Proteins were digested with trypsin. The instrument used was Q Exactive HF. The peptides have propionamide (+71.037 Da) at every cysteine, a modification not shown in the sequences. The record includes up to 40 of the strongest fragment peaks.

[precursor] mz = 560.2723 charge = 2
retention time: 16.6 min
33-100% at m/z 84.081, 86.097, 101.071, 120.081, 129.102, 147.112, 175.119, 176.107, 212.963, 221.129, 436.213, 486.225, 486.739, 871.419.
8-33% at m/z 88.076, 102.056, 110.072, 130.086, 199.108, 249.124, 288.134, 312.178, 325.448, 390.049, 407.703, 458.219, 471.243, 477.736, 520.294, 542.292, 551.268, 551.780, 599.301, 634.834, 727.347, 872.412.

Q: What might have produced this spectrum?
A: FTGSQICHR
Confidence in the match: high
Alternative assignments: n/a

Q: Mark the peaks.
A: y1 175.119; y2 312.178; y3 486.225; y6^2+ 407.703; y7 871.419; y7^2+ 436.213; y8^2+ 486.739; b2 249.124; y8-H2O^2+ 477.736; b3-H2O 288.134; a2 221.129; p-H2O^2+ 551.268; imm(L/I) 86.097; imm(Q) 101.071; imm(H) 110.072; imm(F) 120.081